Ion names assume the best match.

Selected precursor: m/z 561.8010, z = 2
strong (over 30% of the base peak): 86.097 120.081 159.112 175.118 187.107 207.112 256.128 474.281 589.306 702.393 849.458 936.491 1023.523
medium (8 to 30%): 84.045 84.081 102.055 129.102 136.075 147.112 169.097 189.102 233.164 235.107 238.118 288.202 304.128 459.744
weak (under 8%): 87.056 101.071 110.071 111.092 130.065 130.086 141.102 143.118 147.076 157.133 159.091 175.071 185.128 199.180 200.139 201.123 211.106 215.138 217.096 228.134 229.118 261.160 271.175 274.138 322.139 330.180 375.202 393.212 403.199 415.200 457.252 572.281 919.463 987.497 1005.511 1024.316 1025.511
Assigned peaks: 175.118 (y1 +R); 288.202 (y2 +I); 474.281 (y3 +W); 589.306 (y4 +D); 702.393 (y5 +I); 849.458 (y6 +F); 936.491 (y7 +S); 1023.523 (y8 +S); 187.107 (b2 +VS); 274.138 (b3 +S); 271.175 (y2-NH3); 457.252 (y3-NH3); 572.281 (y4-NH3); 919.463 (y7-NH3); 459.744 (y7-H2O++); 1005.511 (y8-H2O); 169.097 (b2-H2O); 256.128 (b3-H2O); 403.199 (b4-H2O); 159.112 (a2); 147.076 (internal-SS-CO); 175.071 (internal-SS); 201.123 (internal-ID-CO); 207.112 (internal-SF-CO); 217.096 (internal-SF-H2O); 229.118 (internal-ID); 233.164 (internal-FI-CO); 235.107 (internal-SF); 261.160 (internal-FI); 304.128 (internal-SSF-H2O); 322.139 (internal-SSF); 86.097 (immonium L/I); 120.081 (immonium F); 159.091 (immonium W)
Rank 1: VSSFIDWIR, probability 99%
Mods: none
Calculated monoisotopic mass: 1121.5869 Da
Precursor error: +0.4 ppm
Share of listed intensity explained: 82%
Bonds covered: 8 of 8
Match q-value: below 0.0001
Protein match: chymotrypsin (100118930, A0A7M6UPA8)
Position in protein: 262-270
Measured neutral mass: 1121.587 Da
Order not fixed by the main ion series: none

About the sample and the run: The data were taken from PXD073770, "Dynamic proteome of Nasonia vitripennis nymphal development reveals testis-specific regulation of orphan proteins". Sample: Nasonia vitripennis. Digestion was done with trypsin. Spectra from Q Exactive HF.